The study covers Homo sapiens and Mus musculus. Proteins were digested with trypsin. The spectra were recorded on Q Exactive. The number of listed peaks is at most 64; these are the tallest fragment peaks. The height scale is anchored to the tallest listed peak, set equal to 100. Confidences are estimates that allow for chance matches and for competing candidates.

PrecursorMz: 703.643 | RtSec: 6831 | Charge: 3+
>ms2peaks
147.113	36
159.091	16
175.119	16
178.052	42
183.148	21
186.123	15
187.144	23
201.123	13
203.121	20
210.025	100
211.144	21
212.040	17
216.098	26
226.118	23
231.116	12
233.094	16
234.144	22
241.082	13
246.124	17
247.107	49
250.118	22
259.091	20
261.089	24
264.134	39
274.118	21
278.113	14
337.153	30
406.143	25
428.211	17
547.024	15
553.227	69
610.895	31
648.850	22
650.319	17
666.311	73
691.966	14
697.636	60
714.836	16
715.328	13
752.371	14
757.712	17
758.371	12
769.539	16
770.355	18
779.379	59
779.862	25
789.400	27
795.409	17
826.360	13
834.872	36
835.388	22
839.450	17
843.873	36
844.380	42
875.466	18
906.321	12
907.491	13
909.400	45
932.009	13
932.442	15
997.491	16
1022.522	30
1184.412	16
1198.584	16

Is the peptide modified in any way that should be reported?
Negative.

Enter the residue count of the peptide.
The peptide has 17 residues.

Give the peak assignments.
147.113  y1 +K
234.144  y2 +S
337.153  y3 +C
553.227  y5 +SE
666.311  y6 +I
907.491  y8 +KI
1022.522  y9 +D
650.319  y11(2+) +NY
714.836  y12(2+) +E
843.873  y14(2+) +EE
909.400  y15(2+) +M
770.355  y13-H2O(2+)
834.872  y14-H2O(2+)
274.118  b2-H2O
406.143  b3-NH3
906.321  b7-H2O
1184.412  b9-H2O
264.134  a2
697.636  precursor-H2O(3+)
844.380  y14(2+)+i

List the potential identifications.
QYMEEENYDKIISECSK
P(correct): 0.99
Alternatives: none

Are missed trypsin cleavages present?
The enzyme failed to cut after K10, giving a count of 1.

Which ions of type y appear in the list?
y1, y2, y3, y5, y6, y8, y9, y11, y12, y14 and y15.